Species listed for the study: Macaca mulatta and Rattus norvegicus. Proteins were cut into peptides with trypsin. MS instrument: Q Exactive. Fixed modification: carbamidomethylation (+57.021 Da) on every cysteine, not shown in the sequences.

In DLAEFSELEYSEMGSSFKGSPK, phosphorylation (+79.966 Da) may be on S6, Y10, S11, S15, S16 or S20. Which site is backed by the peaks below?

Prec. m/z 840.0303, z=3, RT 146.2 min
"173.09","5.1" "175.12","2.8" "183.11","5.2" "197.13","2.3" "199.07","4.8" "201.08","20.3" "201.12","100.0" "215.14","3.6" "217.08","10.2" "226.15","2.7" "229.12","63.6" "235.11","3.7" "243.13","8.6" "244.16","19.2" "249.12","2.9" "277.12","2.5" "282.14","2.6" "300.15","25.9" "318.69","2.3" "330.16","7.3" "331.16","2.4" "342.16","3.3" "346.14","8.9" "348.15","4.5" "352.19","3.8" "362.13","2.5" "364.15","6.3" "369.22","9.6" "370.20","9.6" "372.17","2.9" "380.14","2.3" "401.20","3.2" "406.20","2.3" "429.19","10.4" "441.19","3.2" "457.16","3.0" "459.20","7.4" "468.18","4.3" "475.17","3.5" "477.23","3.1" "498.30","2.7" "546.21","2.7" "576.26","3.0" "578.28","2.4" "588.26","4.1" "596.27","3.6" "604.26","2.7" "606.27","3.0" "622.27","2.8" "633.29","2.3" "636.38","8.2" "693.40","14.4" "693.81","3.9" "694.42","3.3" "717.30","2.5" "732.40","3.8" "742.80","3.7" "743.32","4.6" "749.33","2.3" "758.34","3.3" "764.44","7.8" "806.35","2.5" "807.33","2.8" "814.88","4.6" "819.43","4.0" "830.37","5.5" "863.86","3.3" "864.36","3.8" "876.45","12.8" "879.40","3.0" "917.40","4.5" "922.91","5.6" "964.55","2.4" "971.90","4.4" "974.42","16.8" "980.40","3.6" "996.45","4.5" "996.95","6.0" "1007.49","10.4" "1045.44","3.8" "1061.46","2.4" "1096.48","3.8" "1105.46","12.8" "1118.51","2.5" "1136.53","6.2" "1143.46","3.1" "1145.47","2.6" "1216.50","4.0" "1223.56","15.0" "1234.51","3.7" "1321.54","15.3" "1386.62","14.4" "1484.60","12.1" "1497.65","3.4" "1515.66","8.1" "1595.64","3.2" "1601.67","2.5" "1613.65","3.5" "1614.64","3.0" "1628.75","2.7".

The peptide is DLAEFSELEYSEMGSSFKGS(+79.97)PK, with the modification on S20. For y6²⁺ at 372.17, y4 at 468.18 and y5 at 596.27, S20 gives a match and placement on S16 gives none. S20 fits y4 at 468.18, y5 at 596.27 and y7 at 830.37; the alternative, S15, fails to. Evidence: y8²⁺ at 459.20, y9 at 974.42 and y10 at 1105.46. Fits S20. Does not fit S11.

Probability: 99%
Labelled peaks: 201.12 = a2 | 229.12 = b2 | 300.15 = b3 | 201.08 = int AE | 244.16 = y2 | 974.42 = y9 | 1321.54 = y12 | 1223.56 = y12-H3PO4 | 1386.62 = y13-H3PO4 | 876.45 = y9-H3PO4 | 1105.46 = y10 | 1484.60 = y13 | 1007.49 = y10-H3PO4 | 429.19 = b4 | 217.08 = int SE | 370.20 = y4-H3PO4 | 346.14 = int EFS-H2O | 243.13 = int EL | 1515.66 = y14-H3PO4 | 459.20 = y8²⁺ | 330.16 = int SEL | 364.15 = int EFS | 1136.53 = y11-H3PO4 | 996.95 = y18-H3PO4²⁺ 13C | 922.91 = y17-H3PO4²⁺ | 830.37 = y7 | 173.09 = int AE-CO | 199.07 = int SE-H2O | 814.88 = y15-H3PO4²⁺ | 917.40 = y8 | 996.45 = y18-H3PO4²⁺ | 348.15 = int AEF | 971.90 = y17²⁺ | 468.18 = y4 | 819.43 = y8-H3PO4 | 1216.50 = y11-H2O | 693.81 = y13-H3PO4²⁺ | 864.36 = y15²⁺ 13C | 1096.48 = y20-H3PO4²⁺ | 1045.44 = y18²⁺ | 732.40 = y7-H3PO4 | 742.80 = y13²⁺ | 235.11 = int FS | 1234.51 = y11 | 596.27 = y5 | 215.14 = int EL-CO | 1613.65 = y14 | 863.86 = y15²⁺ | 758.34 = y14-H3PO4²⁺ | 401.20 = a4 | 1595.64 = y14-H2O | 477.23 = int FSEL | 879.40 = y16-H3PO4²⁺ | 576.26 = b5 | 372.17 = y6²⁺ | 249.12 = int EF-CO | 807.33 = y14²⁺ | 226.15 = y2-H2O | 1628.75 = y15-H3PO4 | 498.30 = y5-H3PO4 | 1145.47 = y20²⁺ | 282.14 = b3-H2O | 362.13 = int EYS-H2O | 277.12 = int EF | 380.14 = int EYS